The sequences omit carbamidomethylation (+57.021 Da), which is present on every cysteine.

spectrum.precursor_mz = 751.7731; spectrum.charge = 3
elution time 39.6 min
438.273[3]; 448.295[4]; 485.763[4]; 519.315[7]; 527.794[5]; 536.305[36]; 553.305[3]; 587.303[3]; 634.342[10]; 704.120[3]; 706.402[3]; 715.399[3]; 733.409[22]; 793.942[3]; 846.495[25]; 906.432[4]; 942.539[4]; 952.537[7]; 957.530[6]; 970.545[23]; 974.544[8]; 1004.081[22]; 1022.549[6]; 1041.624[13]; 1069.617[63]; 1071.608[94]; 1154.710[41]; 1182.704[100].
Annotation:
519.315 y5
634.342 y6 +D
733.409 y7 +V
846.495 y8 +L
974.544 y9 +Q
1071.608 y10 +P
536.305 y10 2+
1004.081 y19 2+
970.545 b9
1069.617 b10 +V
1182.704 b11 +L
715.399 y7-H2O
957.530 y9-NH3
527.794 y10-NH3 2+
952.537 b9-H2O
1041.624 a10
1154.710 a11
438.273 VLPQ internal
Sequence: VFANLRPATVLPQLVDASTLK
Probability correct: 90%
PTMs: none; Chemical formula: C103H173N27O29; Theoretical neutral mass: 2252.2893 Da; Mass error: +3.6 ppm; Matched intensity: 93%

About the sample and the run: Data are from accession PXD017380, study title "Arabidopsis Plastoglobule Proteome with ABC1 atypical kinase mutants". The origin of the sample is Arabidopsis thaliana. Sample conditions: strain: Col-0; time: 2.5 weeks growth; medium: soil, 16 hour photoperiod. The peptides result from digestion with trypsin. Instrument used: Q Exactive.